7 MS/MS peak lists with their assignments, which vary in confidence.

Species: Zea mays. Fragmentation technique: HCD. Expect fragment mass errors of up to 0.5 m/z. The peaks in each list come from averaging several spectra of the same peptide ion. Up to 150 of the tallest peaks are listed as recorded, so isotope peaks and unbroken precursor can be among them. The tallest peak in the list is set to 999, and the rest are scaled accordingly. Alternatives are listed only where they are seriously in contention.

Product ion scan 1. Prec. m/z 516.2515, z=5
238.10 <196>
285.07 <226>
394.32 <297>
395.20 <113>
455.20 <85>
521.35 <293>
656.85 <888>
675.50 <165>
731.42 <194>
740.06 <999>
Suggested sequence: SWFGHHHHNQPAPPASGPNQVFK, uncertain, 60%
Annotation: 521.35 is y(4)

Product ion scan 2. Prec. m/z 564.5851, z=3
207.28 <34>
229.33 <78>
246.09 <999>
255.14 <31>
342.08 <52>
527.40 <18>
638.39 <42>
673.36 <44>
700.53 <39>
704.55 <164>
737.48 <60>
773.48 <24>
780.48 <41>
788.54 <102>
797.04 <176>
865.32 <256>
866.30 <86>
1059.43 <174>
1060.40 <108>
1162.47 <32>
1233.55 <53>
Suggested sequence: VNANSFGHEDYPDAR, probable, 90%
Explained intensity: 78%
Order not shown by the fragments: N2-A3, N4-F6, G7-H8, E9-D13, A14-R15
Annotation: 246.09 is y(2); 865.32 is y(7); 797.04 is y(14)++; 1059.43 is y(9); 704.55 is y(12)++; 1060.40 is y(9) 13C; 866.30 is y(7) 13C; 673.36 is b(7)-NH3; 638.39 is y(11)-H2O++

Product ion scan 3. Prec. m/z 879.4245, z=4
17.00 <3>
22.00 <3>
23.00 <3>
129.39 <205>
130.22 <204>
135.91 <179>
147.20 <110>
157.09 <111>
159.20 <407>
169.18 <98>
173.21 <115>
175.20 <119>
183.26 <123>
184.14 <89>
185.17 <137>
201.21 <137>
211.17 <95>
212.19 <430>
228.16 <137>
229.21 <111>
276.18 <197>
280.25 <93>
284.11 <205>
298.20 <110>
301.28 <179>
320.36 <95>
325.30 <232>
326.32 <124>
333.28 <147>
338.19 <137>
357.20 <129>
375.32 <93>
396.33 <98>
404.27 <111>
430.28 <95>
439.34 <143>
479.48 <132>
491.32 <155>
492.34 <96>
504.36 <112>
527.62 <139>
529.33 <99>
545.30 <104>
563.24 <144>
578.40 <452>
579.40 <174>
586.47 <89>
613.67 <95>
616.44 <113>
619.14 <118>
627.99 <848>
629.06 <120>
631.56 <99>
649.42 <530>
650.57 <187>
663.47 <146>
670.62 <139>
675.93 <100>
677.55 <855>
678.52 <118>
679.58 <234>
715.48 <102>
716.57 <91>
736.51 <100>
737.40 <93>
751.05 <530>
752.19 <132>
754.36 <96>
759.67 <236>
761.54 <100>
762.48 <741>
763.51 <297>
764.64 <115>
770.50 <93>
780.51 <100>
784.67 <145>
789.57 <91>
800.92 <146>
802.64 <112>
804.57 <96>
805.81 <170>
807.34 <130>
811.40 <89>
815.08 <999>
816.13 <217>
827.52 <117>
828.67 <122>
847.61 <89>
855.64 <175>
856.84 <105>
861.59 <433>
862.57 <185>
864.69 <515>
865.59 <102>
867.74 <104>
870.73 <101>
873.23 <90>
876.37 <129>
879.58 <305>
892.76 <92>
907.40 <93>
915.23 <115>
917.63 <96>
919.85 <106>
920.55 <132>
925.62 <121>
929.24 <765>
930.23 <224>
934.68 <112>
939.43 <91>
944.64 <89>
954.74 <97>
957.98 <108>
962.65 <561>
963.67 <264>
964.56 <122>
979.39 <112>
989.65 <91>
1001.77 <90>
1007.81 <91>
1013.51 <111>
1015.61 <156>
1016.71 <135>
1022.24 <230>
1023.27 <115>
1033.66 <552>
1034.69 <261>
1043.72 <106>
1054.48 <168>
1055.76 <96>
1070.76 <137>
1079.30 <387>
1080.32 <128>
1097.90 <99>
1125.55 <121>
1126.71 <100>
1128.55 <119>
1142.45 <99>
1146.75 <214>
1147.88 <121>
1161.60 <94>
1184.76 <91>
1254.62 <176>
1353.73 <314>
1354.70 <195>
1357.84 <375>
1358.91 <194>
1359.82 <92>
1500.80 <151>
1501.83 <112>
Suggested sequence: SLHTFDSHEAEVFQVEWN[+0.9840]PNLATVLASSAADK, uncertain, 45% / SLHTFDSHEAEVFQ[+0.9840]VEWNPNLATVLASSAADK, uncertain, 40% / SLHTFDSHEAEVFQVEWNPN[+0.9840]LATVLASSAADK, outside chance, 10%
The doubt is over which residue is modified.
Annotation, taking the likeliest candidate: 815.08 is b(14)++; 677.55 is b(12)++; 627.99 is b(11)++; 929.24 is b(16)++; 762.48 is y(8); 962.65 is y(10); 1033.66 is y(11); 649.42 is y(7); 751.05 is b(13)++; 864.69 is b(15)++; 578.40 is y(6); 861.59 is y(9); 159.20 is immonium W; 1079.30 is b(18)++ or b(30)-H2O+++; 1357.84 is y(14); 1353.73 is b(12); 763.51 is y(8) 13C; 963.67 is y(10) 13C; 1034.69 is y(11) 13C; 1022.24 is b(17)++; 1146.75 is y(12); 1354.70 is b(12) 13C; 1358.91 is y(14) 13C; 650.57 is y(7) 13C; 862.57 is y(9) 13C; 1254.62 is b(11); 579.40 is y(6) 13C; 1054.48 is b(9); 1015.61 is y(11)-H2O; 491.32 is y(5); 1500.80 is b(13); 333.28 is y(3); 439.34 is b(4); 201.21 is b(2); 338.19 is b(3); 183.26 is b(2)-H2O; 1125.55 is b(10); 1147.88 is y(12) 13C; 173.21 is a(2); 1501.83 is b(13) 13C; 404.27 is y(4); 147.20 is y(1); 1126.71 is b(10) 13C; 586.47 is b(5)

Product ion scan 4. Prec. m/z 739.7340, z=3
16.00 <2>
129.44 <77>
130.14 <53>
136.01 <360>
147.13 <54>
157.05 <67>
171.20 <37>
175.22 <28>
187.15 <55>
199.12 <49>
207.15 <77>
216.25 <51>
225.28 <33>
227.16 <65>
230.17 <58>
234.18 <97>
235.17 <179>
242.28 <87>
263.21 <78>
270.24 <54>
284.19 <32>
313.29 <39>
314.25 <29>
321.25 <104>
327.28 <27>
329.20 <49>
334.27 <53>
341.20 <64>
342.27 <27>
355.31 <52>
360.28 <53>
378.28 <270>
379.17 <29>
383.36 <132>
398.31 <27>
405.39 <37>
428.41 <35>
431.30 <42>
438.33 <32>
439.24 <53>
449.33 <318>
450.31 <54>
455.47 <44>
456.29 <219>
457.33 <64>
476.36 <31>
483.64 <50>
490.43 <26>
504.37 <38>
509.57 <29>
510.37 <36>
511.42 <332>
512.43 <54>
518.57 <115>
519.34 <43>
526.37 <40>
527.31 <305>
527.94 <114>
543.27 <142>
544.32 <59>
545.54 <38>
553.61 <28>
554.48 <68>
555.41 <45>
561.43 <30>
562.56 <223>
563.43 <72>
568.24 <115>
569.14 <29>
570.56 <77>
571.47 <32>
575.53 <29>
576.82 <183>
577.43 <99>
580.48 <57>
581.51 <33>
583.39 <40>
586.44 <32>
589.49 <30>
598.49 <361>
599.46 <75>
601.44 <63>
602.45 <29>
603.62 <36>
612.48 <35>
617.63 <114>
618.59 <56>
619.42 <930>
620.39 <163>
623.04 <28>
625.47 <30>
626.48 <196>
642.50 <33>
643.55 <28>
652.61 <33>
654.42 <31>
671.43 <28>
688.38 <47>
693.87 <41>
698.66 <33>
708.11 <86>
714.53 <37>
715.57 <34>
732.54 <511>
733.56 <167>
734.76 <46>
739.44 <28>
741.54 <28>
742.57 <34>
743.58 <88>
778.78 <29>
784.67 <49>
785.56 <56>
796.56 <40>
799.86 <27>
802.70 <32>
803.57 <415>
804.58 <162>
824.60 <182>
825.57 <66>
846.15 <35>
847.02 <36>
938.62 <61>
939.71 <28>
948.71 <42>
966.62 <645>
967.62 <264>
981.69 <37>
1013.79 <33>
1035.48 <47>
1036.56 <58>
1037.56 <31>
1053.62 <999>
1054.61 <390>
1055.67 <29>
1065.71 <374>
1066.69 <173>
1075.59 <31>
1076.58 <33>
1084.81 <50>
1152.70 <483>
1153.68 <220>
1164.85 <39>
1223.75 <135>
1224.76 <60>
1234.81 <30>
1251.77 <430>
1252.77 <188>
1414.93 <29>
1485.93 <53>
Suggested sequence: RILQSPENDVVYALGLAGSSK, secure, 99%
Explained intensity: 69%
Order not shown by the fragments: R1-I2, P6-E7
Annotation: 1053.62 is b(9); 619.42 is y(7); 966.62 is y(10); 732.54 is y(8); 1152.70 is b(10); 1251.77 is b(11); 803.57 is y(9); 1054.61 is b(9) 13C; 1065.71 is y(11); 598.49 is b(5); 511.42 is b(4); 449.33 is y(5); 527.31 is b(9)++; 378.28 is y(4); 967.62 is y(10) 13C; 562.56 is y(6); 1153.68 is b(10) 13C; 626.48 is b(11)++; 1252.77 is b(11) 13C; 576.82 is b(10)++; 824.60 is b(7); 1066.69 is y(11) 13C; 733.56 is y(8) 13C; 620.39 is y(7) 13C; 804.58 is y(9) 13C; 1223.75 is a(11); 383.36 is b(3); 568.24 is b(10)-H2O++ or b(10)-NH3++; 617.63 is b(11)-H2O++; 321.25 is y(3); 234.18 is y(2); 743.58 is b(13)++; 242.28 is a(2); 708.11 is b(12)++; 599.46 is b(5) 13C; 563.43 is y(6) 13C; 825.57 is b(7) 13C; 601.44 is y(7)-H2O; 938.62 is b(8); 580.48 is b(5)-H2O; 785.56 is y(9)-H2O; 147.13 is y(1); 270.24 is b(2); 450.31 is y(5) 13C; 512.43 is b(4) 13C; 360.28 is y(4)-H2O; 130.14 is y(1)-NH3; 1485.93 is b(13); 431.30 is y(5)-H2O; 1164.85 is y(12); 714.53 is y(8)-H2O; 379.17 is y(4) 13C; 939.71 is b(8) 13C

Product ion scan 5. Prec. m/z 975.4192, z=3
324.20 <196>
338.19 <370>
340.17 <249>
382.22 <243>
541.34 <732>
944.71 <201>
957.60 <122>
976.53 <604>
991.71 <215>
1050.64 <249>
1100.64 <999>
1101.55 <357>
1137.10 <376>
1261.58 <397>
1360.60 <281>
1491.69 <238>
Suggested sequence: SDGGGAPLATDIANGHMVC[+57.0215]GC[+57.0215]DNIAYC[+57.0215]K, uncertain, 60%
Annotation: 541.34 is y(4); 991.71 is y(17)++

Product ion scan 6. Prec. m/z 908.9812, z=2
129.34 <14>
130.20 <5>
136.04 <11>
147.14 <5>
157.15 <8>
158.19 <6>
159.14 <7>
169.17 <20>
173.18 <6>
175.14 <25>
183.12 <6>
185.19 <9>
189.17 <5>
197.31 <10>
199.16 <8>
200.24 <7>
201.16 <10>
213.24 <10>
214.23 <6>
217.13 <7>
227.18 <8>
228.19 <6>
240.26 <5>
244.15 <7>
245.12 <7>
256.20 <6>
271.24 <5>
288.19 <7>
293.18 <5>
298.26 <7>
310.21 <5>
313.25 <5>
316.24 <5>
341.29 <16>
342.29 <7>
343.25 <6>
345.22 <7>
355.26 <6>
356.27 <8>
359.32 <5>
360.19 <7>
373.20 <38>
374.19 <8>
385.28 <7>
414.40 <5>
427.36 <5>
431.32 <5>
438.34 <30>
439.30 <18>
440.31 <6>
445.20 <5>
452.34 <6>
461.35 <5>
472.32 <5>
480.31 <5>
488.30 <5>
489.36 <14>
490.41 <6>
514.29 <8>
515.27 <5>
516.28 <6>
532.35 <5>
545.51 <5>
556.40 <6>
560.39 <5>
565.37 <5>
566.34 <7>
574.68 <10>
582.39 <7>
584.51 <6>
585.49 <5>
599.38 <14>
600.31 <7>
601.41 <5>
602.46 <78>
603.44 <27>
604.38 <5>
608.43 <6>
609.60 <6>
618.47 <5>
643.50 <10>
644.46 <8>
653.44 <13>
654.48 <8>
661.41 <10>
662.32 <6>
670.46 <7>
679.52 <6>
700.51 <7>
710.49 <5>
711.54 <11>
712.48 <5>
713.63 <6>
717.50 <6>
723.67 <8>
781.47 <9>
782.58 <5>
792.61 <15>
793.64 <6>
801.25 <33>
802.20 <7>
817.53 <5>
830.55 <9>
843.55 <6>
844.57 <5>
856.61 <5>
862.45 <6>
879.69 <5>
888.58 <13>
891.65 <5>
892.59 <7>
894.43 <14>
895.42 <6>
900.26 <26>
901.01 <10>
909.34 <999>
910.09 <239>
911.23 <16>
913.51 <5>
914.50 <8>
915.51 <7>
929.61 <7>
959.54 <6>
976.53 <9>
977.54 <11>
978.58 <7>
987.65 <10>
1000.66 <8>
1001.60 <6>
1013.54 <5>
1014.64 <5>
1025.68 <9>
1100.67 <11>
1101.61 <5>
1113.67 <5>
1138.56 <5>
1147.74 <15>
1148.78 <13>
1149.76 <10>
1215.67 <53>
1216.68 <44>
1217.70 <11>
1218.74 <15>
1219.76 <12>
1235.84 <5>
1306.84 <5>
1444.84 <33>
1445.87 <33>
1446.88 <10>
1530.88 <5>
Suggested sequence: SERPEAFAVLDLSNLR, secure, 99%
Explained intensity: 26%
Order not shown by the fragments: S1-E2, P4-E5, S13-N14
Annotation: 602.46 is y(5); 1215.67 is b(11); 1216.68 is b(11) 13C; 373.20 is b(3); 1445.87 is y(13) 13C; 801.25 is y(14)++; 1444.84 is y(13); 603.44 is y(5) 13C; 900.26 is precursor-H2O++; 175.14 is y(1); 1218.74 is y(11); 1147.74 is y(10); 489.36 is y(4); 599.38 is b(5); 1148.78 is y(10) 13C; 653.44 is b(6)-NH3; 888.58 is b(8); 1219.76 is y(11) 13C; 1100.67 is b(10); 574.68 is y(10)++; 987.65 is b(9); 830.55 is y(7); 1000.66 is y(9); 374.19 is b(3) 13C; 356.27 is b(3)-NH3; 157.15 is y(1)-H2O; 199.16 is b(2)-H2O; 929.61 is y(8); 385.28 is y(3)-NH3; 217.13 is b(2); 582.39 is b(5)-NH3; 288.19 is y(2); 670.46 is b(6); 345.22 is a(3); 600.31 is b(5) 13C; 490.41 is y(4) 13C; 717.50 is y(6); 1001.60 is y(9) 13C; 355.26 is b(3)-H2O; 452.34 is b(4)-H2O; 959.54 is a(9); 584.51 is y(5)-H2O; 472.32 is y(4)-NH3; 189.17 is a(2); 1101.61 is b(10) 13C; 271.24 is y(2)-NH3; 817.53 is b(7)

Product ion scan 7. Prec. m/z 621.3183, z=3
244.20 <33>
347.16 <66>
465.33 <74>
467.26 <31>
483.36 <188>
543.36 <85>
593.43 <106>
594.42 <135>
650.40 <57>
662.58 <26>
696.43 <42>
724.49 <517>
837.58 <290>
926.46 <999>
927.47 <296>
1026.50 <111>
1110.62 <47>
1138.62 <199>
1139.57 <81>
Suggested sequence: SRDTTYSDVLLQHAQK, probable, 90%
Explained intensity: 89%
Order not shown by the fragments: S1-R2, D3-D8, L11-Q12, H13-K16
Annotation: 926.46 is b(8); 724.49 is y(6); 927.47 is b(8) 13C; 837.58 is y(7); 1138.62 is b(10) or y(10); 483.36 is y(4); 594.42 is y(5)-NH3; 593.43 is y(5)-H2O; 543.36 is b(5)-H2O; 465.33 is y(4)-H2O; 1110.62 is a(10); 696.43 is a(6); 244.20 is b(2)